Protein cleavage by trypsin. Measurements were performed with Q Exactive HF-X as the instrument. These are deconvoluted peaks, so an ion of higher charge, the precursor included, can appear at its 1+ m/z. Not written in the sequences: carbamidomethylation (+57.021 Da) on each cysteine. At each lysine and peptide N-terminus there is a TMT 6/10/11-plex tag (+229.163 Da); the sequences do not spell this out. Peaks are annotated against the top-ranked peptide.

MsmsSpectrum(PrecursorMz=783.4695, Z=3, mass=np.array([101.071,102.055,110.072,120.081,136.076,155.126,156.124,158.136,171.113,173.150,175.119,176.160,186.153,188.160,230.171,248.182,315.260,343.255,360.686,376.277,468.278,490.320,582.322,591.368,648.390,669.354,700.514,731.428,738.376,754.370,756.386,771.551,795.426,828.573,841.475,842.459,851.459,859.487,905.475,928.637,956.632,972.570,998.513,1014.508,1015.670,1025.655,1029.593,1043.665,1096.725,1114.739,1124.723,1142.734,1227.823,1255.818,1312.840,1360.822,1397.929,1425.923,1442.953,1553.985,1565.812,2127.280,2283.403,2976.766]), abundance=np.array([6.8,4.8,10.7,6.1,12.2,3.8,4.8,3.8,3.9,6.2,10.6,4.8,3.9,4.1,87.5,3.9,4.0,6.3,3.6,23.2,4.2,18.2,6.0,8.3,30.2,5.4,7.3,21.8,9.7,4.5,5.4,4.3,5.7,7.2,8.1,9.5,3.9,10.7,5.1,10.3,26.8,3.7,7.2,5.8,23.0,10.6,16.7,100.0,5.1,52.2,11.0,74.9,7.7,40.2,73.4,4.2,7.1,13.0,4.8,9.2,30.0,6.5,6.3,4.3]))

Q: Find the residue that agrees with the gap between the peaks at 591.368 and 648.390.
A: For a gap of 57.022, the match is glycine (G), with residue mass 57.021.

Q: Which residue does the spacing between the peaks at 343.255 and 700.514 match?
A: Observed difference: 357.259. Matching residue: lysine (K) with a TMT 6/10/11-plex tag. Residue mass: 357.258.

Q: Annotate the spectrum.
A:
Imm-Q	101.071
int IG	171.113
whole tag	230.171
a1	315.260
b1	343.255
y1	376.277
y2	490.320
y3	591.368
y4	648.390
b2	700.514
y5-CH4SO	731.428
b3	771.551
y5	795.426
b4	828.573
y6-CH4SO	859.487
y6-H2O	905.475
a5	928.637
b5	956.632
y7-CH4SO	972.570
a6	1015.670
b6-H2O	1025.655
y8-CH4SO	1029.593
b6	1043.665
a7	1114.739
b7-H2O	1124.723
b7	1142.734
a8	1227.823
b8	1255.818
b9	1312.840
a10	1397.929
b10	1425.923
b11	1553.985

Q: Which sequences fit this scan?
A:
  LKAGQSVIGLQM[Oxidation]GTNK	secure, 99%

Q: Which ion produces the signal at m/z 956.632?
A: Peak m/z 956.632 -> b5: the first 5 residues (LKAGQ), charge 1+.

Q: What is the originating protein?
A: Calponin-3 (CNN3, Q15417), residues 157 to 172.

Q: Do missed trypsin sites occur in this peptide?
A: Number missed: 1, directly after K2.